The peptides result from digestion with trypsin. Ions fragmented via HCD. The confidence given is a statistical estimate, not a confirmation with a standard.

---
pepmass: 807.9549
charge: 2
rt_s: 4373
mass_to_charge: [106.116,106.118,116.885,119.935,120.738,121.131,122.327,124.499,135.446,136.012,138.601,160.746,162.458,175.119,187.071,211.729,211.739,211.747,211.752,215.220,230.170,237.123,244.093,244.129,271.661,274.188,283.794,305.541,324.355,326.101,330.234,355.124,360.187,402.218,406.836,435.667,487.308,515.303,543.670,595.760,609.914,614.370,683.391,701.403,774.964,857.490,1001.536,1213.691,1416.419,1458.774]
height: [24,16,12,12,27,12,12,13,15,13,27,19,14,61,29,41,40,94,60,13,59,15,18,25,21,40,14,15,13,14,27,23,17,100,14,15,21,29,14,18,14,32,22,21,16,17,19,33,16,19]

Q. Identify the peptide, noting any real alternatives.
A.
- (tmt)-GDIVSVGLQGGEVR: 0.99

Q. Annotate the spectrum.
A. 175.119 is y1, 274.188 is y2, 1001.536 is y10, 1213.691 is y12, 402.218 is b2, 515.303 is b3, 614.370 is b4, 701.403 is b5, 857.490 is b7, 683.391 is b5-H2O, 487.308 is a3, 244.093 is int(GGE), 244.129 is int(SVG), 230.170 is intact tag

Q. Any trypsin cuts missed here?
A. No, none.